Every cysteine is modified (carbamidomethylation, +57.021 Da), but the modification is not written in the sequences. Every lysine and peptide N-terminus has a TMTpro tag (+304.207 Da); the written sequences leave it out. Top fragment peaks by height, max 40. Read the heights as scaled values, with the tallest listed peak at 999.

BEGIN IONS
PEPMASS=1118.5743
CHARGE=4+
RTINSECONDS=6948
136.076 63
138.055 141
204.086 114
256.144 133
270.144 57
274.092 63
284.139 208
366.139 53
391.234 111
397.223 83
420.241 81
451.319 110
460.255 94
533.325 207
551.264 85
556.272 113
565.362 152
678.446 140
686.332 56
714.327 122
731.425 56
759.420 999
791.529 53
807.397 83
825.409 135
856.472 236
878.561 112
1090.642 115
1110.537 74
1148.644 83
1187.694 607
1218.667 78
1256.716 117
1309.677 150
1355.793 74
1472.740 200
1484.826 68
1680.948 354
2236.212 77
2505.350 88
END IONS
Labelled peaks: [(451.319, "y1"), (565.362, "y2"), (678.446, "y3"), (791.529, "y4"), (878.561, "y5"), (1090.642, "y7"), (1187.694, "y8"), (420.241, "b1"), (533.325, "b2"), (759.420, "b4"), (856.472, "b5"), (1309.677, "b9"), (1472.740, "b10"), (1256.716, "y9-H3PO4"), (1355.793, "y10-H3PO4"), (1484.826, "y11-H3PO4"), (1680.948, "y13-H3PO4"), (2236.212, "y19-H3PO4"), (2505.350, "y22-H3PO4"), (731.425, "a4"), (256.144, "PW-CO internal"), (270.144, "PAT internal"), (284.139, "PW internal"), (391.234, "PPPV internal"), (397.223, "PWL internal"), (551.264, "PPPVC internal"), (556.272, "PSATAQ internal"), (714.327, "PPPVCY internal"), (136.076, "Y immonium")]
Possible peptides:
#1 DIPEPPPVCYPWLPATPSATAQPVEVS(ph)PPDSLLNK | 0.99
Modified residues: phosphorylation on S27
Elemental formula: C189[13C]14H315N42[15N]4O62PS
Theoretical neutral mass: 4470.2719 Da
Mass error: -0.9 ppm
Organism: Rattus norvegicus

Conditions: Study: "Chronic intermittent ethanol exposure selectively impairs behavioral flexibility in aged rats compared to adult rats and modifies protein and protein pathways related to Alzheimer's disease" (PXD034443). Taxon: Rattus norvegicus. Conditions of this sample: material: hippocampus; time: aged (70 weeks old at start); extract: phosphopeptide enrichment; tmt mix: ethanol gavage and water gavage rats; fraction: 5. Protease for the digest: trypsin. The mass spectrometer was Q Exactive HF.